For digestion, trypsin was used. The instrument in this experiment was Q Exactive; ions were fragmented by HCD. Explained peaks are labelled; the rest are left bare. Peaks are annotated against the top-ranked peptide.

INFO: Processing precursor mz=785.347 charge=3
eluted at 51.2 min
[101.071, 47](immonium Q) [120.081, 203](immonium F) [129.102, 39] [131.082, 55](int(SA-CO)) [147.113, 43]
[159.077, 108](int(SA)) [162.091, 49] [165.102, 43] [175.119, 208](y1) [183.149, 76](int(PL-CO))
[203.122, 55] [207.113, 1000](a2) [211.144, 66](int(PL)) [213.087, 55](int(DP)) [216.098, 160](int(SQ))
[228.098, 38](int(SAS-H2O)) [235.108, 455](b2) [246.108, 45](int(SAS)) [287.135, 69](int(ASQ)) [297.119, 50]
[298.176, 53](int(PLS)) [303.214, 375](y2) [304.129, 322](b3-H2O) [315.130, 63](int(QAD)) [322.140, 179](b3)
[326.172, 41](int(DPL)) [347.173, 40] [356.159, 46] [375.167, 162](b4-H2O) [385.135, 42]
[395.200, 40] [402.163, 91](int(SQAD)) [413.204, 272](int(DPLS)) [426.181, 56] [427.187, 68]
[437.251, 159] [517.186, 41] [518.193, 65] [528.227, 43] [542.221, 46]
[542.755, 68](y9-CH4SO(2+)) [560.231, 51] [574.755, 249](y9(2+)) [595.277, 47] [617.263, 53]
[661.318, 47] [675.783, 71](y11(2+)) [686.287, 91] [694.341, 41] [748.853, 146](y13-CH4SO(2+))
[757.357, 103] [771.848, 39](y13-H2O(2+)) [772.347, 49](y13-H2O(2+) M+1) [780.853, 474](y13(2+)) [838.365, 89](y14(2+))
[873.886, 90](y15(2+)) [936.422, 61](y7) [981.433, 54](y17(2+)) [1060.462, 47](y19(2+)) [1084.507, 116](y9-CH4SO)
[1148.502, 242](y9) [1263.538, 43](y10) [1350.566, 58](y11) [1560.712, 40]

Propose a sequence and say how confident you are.
#1 SFSASQADPLSDPDQM(+15.99)NEDKR 0.99

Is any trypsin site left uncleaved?
1, on the C-terminal side of K20.

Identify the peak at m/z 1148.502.
You are looking at y9 at m/z 1148.502, which corresponds to the last 9 residues (PDQMNEDKR), charge 1+.